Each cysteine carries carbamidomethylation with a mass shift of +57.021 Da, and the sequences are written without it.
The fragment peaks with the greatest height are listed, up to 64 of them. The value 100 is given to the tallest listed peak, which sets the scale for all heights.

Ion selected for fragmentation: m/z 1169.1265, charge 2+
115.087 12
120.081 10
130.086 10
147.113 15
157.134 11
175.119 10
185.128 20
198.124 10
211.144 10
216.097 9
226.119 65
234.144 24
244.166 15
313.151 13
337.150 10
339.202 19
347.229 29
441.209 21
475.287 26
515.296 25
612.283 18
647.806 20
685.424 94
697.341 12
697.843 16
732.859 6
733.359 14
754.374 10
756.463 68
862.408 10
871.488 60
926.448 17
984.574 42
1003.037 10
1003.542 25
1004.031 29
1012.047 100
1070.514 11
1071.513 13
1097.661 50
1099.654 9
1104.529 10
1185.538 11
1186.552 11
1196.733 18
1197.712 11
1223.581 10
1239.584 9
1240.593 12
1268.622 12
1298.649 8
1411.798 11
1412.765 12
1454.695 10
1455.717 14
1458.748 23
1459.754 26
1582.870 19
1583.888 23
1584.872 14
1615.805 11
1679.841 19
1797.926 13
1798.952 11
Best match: LAEPQSQGNSQVLLDAPIQLSK selected as M+1
Confidence: fairly confident, 90%
Mods: none | Elemental formula: C101H170N28O35 | Theoretical neutral mass: 2335.2383 Da | Matched intensity: 61% | Bond coverage: 13 of 21 | Source protein: ATP-binding cassette sub-family F member 3 (ABCF3, Q9NUQ8) | Position in protein: 74-95 | Protein's organism: Homo sapiens | Neutral mass: 2336.238 Da (M+1 peak) | Order not fixed by the main ion series: L1-A2, P4-Q7, G8-Q11, P17-I18
Ion assignments:
147.11: y1
234.14: y2
347.23: y3
475.29: y4
685.42: y6
756.46: y7
871.49: y8
984.57: y9
1097.66: y10
1196.73: y11
1582.87: y15
1012.05: y19 2+
185.13: b2
754.37: b7
1239.58: b12
130.09: y1-NH3
1003.04: y19-H2O 2+
1003.54: y19-NH3 2+
157.13: a2
198.12: int PQ-CO
211.14: int PI
216.10: int QS
226.12: int PQ
313.15: int PQS
339.20: int PIQ
441.21: int PQSQ
1240.59: b12 M+1

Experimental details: Material from Homo sapiens was analysed. Recorded for this sample: material: cell line; strain: A2780. The digest was prepared with trypsin. The spectra were recorded with HCD fragmentation.